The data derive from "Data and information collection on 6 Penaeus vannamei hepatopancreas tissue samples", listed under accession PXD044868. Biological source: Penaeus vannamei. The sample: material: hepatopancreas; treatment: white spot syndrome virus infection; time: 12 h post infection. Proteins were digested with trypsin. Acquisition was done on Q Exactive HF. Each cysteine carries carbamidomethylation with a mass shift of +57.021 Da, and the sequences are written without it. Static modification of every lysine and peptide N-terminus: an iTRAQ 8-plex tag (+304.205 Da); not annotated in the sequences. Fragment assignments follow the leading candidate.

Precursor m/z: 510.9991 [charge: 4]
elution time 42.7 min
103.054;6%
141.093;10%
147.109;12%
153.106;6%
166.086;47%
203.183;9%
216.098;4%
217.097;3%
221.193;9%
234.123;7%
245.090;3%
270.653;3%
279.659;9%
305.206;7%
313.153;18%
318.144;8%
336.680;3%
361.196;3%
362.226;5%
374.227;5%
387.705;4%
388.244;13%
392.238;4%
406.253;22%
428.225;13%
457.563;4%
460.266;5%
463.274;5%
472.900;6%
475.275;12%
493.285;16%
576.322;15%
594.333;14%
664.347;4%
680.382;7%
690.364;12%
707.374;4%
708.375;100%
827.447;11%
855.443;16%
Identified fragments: -
Possible sequences: no confident match